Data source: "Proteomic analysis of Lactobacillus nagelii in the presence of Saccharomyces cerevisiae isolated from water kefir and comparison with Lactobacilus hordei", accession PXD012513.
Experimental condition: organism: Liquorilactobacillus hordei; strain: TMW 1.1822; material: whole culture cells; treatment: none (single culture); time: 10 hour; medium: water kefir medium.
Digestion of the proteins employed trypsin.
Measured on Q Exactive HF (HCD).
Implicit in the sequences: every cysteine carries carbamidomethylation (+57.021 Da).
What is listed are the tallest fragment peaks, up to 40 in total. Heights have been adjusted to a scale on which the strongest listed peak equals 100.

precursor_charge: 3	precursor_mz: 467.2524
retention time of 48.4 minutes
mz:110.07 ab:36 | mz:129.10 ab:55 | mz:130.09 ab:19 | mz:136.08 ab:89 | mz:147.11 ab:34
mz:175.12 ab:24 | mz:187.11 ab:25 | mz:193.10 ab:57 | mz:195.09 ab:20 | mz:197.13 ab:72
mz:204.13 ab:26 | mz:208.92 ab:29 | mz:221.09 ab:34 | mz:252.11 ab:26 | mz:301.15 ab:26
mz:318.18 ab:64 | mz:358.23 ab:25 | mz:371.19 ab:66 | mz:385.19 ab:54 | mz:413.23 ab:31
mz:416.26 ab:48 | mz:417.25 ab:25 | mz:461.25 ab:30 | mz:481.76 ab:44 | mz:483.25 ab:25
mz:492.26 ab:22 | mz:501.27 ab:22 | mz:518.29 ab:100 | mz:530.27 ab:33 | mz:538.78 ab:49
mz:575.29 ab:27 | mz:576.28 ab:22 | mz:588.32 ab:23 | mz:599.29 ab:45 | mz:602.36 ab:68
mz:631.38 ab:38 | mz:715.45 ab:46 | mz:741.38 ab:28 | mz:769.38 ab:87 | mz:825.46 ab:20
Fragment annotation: 147.11: y1, 204.13: y2, 318.18: y3, 417.25: y4, 518.29: y5, 631.38: y6, 825.46: y8, 413.23: y8(2+), 481.76: y9(2+), 538.78: y10(2+), 588.32: y11(2+), 575.29: b5, 769.38: b7, 385.19: b7(2+), 492.26: b9(2+), 129.10: y1-H2O, 130.09: y1-NH3, 187.11: y2-NH3, 301.15: y3-NH3, 501.27: y5-NH3, 530.27: y10-NH3(2+), 483.25: b9-H2O(2+), 197.13: a2, 741.38: a7, 461.25: precursor-H2O(3+), 195.09: int(HG), 252.11: int(NH), 110.07: imm. H
Hits:
1. [Gln->pyro-Glu]-QLVNHGHITVNGK (secure, 99%)
Modifications: cyclisation to pyroglutamate on the N-terminus
Molecular formula: C61H98N20O18
Theoretical neutral mass: 1398.7368 Da
Intensity explained: 66%
Order taken from the database: Q1-L2, G6-H7